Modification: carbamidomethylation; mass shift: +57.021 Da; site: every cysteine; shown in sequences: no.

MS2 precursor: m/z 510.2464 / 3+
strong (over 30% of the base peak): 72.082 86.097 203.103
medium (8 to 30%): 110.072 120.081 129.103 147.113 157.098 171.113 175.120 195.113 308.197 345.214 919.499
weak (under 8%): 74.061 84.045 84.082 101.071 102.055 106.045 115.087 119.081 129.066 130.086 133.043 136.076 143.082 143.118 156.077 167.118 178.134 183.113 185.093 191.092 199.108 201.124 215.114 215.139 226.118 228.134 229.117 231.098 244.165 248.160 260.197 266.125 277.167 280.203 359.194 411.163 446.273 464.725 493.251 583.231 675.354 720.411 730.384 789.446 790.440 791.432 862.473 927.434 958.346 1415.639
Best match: LGGTCLHN[+0.9840]GCIPTK
Conf.: probable, 95%
Alternative assignments: -
Calculated monoisotopic mass: 1527.7174 Da
Precursor error: -0.0 ppm
Intensity explained: 43%
Source protein: Dihydrolipoyl dehydrogenase (pdhD, A0ABY3Z8M6)
Location: 42-55
Species: Streptomyces rimosus
Neutral mass: 1527.717 Da
Ions assigned: y1++ at 74.061 | immonium K-NH3 at 84.082 | immonium L/I at 86.097 | immonium H at 110.072 | y1-H2O at 129.103 | y1-NH3 at 130.086 | immonium C(cam) at 133.043 | a2 at 143.118 | y1 at 147.113 | b2 at 171.113 | b3 at 228.134 | y2 at 248.160 | y3 at 345.214 | y6 at 675.354 | y8 at 927.434 | y13 at 1415.639

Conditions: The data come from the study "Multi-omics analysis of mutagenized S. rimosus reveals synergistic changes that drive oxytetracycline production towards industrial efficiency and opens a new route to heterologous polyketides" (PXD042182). Sample: Streptomyces rimosus subsp. rimosus. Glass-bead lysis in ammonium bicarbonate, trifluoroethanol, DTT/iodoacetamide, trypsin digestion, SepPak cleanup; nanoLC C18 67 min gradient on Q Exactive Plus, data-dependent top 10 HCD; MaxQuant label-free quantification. Sample conditions: material: cells. Protease for the digest: trypsin. These are deconvoluted peaks, so an ion of higher charge, the precursor included, can appear at its 1+ m/z.